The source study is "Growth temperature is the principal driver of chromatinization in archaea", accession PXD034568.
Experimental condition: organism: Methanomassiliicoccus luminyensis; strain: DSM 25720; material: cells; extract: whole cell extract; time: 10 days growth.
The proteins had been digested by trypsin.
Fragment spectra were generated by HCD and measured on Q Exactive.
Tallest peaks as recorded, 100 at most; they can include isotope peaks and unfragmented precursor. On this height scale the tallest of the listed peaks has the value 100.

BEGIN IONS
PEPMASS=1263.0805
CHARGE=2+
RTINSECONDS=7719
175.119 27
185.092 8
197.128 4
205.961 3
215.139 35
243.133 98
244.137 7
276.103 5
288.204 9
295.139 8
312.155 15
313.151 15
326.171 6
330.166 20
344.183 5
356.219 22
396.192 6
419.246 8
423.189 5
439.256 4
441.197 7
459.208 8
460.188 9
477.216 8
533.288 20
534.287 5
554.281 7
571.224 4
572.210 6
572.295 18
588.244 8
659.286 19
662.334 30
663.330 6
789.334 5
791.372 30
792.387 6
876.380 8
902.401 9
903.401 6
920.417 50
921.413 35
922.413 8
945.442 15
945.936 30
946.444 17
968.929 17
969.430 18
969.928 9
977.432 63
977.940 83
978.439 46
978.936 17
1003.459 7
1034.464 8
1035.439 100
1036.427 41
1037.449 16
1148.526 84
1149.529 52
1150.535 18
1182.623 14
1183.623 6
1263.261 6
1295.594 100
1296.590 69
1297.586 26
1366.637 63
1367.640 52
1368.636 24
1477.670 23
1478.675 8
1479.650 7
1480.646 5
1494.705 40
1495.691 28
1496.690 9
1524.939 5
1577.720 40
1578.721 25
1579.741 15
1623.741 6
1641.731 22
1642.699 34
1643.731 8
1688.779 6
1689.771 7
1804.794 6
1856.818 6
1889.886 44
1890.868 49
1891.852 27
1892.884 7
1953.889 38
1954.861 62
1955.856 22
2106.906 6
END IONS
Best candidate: IEITDPSQM[Oxidation]QAFLDEEENMLR
Match confidence: very strong
Formula: C106H169N27O40S2
Observed mass: 2524.146 Da
Stretches of unproven order: I1-E2, T4-D5, S7-Q8
Identified fragments: 175.119 = y1; 185.092 = int PS; 215.139 = a2; 243.133 = b2; 244.137 = b2 isotope; 276.103 = int QM[Oxidation]; 288.204 = y2; 295.139 = int PSQ-H2O; 312.155 = int ITD-H2O; 313.151 = int PSQ; 326.171 = int EIT-H2O; 330.166 = int ITD; 344.183 = int EIT; 356.219 = b3; 419.246 = y3; 439.256 = b4-H2O; 459.208 = int EITD; 460.188 = int PSQM[Oxidation]; 533.288 = y4; 534.287 = y4 isotope; 554.281 = b5-H2O; 572.295 = b5; 588.244 = int PSQM[Oxidation]Q; 659.286 = int PSQM[Oxidation]QA; 662.334 = y5; 791.372 = y6; 876.380 = y14-H2O++; 902.401 = y7-H2O; 903.401 = y7-H2O isotope; 920.417 = y7; 921.413 = y7 isotope; 922.413 = y7 2nd isotope; 945.442 = y16-CH4SO++; 945.936 = y16-CH4SO++ isotope; 946.444 = y16-CH4SO++ 2nd isotope; 968.929 = y16-NH3++; 969.430 = y16-NH3++ isotope; 969.928 = y16-NH3++ 2nd isotope; 977.432 = y16++; 977.940 = y16++ isotope; 978.439 = y16++ 2nd isotope; 978.936 = y16++ 3rd isotope; 1035.439 = y8; 1148.526 = y9; 1149.529 = y9 isotope; 1150.535 = y9 2nd isotope; 1295.594 = y10; 1296.590 = y10 isotope; 1297.586 = y10 2nd isotope; 1366.637 = y11; 1367.640 = y11 isotope; 1368.636 = y11 2nd isotope; 1477.670 = y12-NH3; 1478.675 = y12-NH3 isotope; 1494.705 = y12; 1577.720 = y13-CH4SO; 1578.721 = y13-CH4SO isotope; 1641.731 = y13; 1856.818 = y15; 1953.889 = y16; 2106.906 = b18